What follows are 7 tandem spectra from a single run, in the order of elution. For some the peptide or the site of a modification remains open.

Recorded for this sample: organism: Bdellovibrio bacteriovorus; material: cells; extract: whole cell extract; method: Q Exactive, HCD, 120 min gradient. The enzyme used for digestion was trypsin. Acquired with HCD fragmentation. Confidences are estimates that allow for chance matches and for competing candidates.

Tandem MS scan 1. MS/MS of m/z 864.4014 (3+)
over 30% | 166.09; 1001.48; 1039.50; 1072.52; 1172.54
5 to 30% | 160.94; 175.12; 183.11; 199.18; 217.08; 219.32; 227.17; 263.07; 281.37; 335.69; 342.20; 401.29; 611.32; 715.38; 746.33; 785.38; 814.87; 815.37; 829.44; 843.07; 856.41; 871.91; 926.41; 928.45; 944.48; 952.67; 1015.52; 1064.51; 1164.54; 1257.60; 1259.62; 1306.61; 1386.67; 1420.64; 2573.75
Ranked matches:
  VM(ox)DTC(cam)LILHADHELNC(cam)SAFATR selected as M+1, 90%
Share of listed intensity explained: 30%
Bond coverage: 8 of 21
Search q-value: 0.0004
Order not shown by the fragments: V1-M2, D3-T4, C5-L8, D11-E13, N15-T21
Marked peaks: 1039.50 y9, 1172.54 y20^2, 175.12 y1, 815.37 y14^2 iso1, 814.87 y14^2, 1064.51 y18^2, 926.41 y8, 746.33 y13^2, 1420.64 y12, 785.38 b7-CH4SO, 183.11 b2-CH4SO, 944.48 b8-H2O

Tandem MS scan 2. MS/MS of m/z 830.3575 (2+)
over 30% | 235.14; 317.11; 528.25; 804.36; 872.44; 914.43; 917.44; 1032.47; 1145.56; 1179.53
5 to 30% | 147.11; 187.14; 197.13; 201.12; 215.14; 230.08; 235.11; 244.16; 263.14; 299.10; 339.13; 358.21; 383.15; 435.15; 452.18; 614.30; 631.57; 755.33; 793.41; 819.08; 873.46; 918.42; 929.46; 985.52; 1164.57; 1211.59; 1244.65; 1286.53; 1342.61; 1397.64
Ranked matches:
  SGGDYFDIFEHEDK selected as M+1, 99%
Share of listed intensity explained: 41%
Bond coverage: 7 of 13
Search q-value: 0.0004
Order not shown by the fragments: S1-D4, F9-E10, H11-D13
Marked peaks: 317.11 b4, 1032.47 y8, 528.25 y4, 804.36 y6, 1179.53 y9, 917.44 y7, 147.11 y1, 1342.61 y10, 299.10 b4-H2O, 230.08 internal-GGD

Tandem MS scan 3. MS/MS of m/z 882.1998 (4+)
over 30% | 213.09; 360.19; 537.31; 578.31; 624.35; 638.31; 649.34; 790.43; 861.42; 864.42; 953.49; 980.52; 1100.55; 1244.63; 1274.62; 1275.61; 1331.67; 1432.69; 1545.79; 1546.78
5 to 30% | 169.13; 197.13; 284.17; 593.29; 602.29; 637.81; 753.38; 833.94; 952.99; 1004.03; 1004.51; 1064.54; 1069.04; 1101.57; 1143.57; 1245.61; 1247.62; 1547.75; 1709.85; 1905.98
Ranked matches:
  AIHAGQAPDPSTGAIMTPVYLTSTYVQESPGVHK selected as M+2, 99%
Share of listed intensity explained: 77%
Bond coverage: 17 of 33
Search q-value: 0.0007
Protein: Cystathionine gamma-synthase (B9G79_00685, A0A1Z3ND33)
Order not shown by the fragments: A1-Q6, P8-D9, P10-G13, M16-T17, P18-Y20, V26-Q27, P30-V32, H33-K34
Marked peaks: 861.42 b9, 953.49 y17^2 iso1, 649.34 b7, 537.31 y5, 1432.69 y13, 624.35 y6, 980.52 y9, 1331.67 y12, 360.19 internal-PVY, 213.09 internal-PD, 578.31 b6, 638.31 b14^2 iso1, 1274.62 b14, 864.42 y8-NH3, 1546.78 y14 iso1, 1244.63 y11, 1545.79 y14, 593.29 b13-H2O^2, 284.17 y2, 637.81 b14^2, 1143.57 y10, 197.13 internal-PV, 952.99 y17^2, 1069.04 y19^2, 753.38 y7, 169.13 internal-PV-CO, 602.29 b13^2

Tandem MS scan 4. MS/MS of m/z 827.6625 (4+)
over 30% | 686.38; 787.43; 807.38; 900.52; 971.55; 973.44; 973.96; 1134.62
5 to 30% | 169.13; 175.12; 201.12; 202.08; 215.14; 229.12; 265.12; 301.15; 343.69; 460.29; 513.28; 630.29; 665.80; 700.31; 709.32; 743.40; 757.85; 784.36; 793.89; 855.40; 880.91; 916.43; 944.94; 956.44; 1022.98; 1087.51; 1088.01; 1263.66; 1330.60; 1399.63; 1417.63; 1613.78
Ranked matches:
  SNVYGK(cm)NHDTGVSPVFAGGVEYAITPEIATR, 65%
  anything else, 35%
Marked peaks: 686.38 y6, 787.43 y7, 900.52 y8, 971.55 y9, 807.38 b15^2, 973.44 b19^2, 1134.62 y10, 880.91 b16^2, 1263.66 y11, 202.08 b2, 700.31 b13-H2O^2, 1330.60 b12, 1088.01 b21^2 iso1, 460.29 y4, 916.43 b17^2, 343.69 y6^2, 709.32 b13^2, 1417.63 b13, 301.15 b3, 1399.63 b13-H2O, 630.29 b18^3, 1087.51 b21^2, 757.85 b14^2, 229.12 internal-VE, 215.14 internal-IT, 175.12 y1, 944.94 b18^2, 201.12 internal-VE-CO, 1022.98 b20^2, 665.80 b12^2

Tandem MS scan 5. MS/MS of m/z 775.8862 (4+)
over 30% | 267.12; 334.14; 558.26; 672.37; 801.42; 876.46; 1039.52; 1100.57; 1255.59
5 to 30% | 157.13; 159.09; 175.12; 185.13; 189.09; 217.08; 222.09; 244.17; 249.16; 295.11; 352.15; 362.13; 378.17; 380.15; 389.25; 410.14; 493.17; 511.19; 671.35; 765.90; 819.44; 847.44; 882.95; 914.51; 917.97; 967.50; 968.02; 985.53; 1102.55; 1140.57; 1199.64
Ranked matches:
  LAEESEYASWVAAYGFRPNHFTVNVNK selected as M+1, 45%
  anything else, 55%
Marked peaks: 1255.59 b22-NH3^2, 917.97 y16^2, 159.09 Imm-W, 157.13 a2, 967.50 y17^2, 185.13 b2

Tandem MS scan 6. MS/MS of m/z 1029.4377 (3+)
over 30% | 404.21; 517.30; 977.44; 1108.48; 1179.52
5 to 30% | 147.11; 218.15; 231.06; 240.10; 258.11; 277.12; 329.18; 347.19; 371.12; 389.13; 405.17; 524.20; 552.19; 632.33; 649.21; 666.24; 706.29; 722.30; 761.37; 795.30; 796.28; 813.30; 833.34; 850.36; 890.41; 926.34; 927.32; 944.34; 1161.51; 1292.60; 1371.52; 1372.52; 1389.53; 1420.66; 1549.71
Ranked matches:
  DDTGYNFMSQETFEQIAMSEEDLGEAK selected as M+1, 99%
Share of listed intensity explained: 94%
Bond coverage: 21 of 26
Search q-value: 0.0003
Protein: Elongation factor P (efp, Q6MKB4)
Order not shown by the fragments: T3-G4, S9-T12
Marked peaks: 1179.52 y11, 977.44 y9, 1108.48 y10, 404.21 y4, 517.30 y5, 813.30 b7, 890.41 y8, 632.33 y6, 218.15 y2, 761.37 y7, 1292.60 y12, 944.34 b8, 258.11 internal-QE, 552.19 b5, 371.12 b4-H2O, 277.12 internal-FE, 240.10 internal-QE-H2O, 796.28 b7-NH3, 389.13 b4, 927.32 b8-NH3, 666.24 b6, 795.30 b7-H2O, 347.19 y3, 649.21 b6-NH3, 1549.71 y14, 1371.52 b12-H2O, 1161.51 y11-H2O, 147.11 y1, 926.34 b8-H2O, 1389.53 b12, 231.06 b2, 1420.66 y13, 329.18 y3-H2O, 524.20 a5

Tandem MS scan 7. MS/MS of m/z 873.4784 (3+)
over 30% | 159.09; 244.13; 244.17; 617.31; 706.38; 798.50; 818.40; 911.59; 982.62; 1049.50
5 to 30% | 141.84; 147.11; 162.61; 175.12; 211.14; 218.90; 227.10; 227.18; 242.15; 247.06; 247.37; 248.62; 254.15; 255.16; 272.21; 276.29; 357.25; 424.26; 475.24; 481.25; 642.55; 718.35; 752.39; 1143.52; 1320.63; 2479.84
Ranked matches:
  ASLPPGTQPEQVDLAMALSLLQLPK selected as M+1, 90%
Share of listed intensity explained: 29%
Bond coverage: 8 of 24
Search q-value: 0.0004
Protein: DNA topoisomerase 1 (topA, Q6MP96)
Order not shown by the fragments: A1-Q8, P9-D13, L14-M16, S19-Q22
Marked peaks: 244.17 y2, 798.50 y7, 911.59 y8, 982.62 y9, 752.39 b8, 357.25 y3, 1320.63 b13, 254.15 b3-H2O, 147.11 y1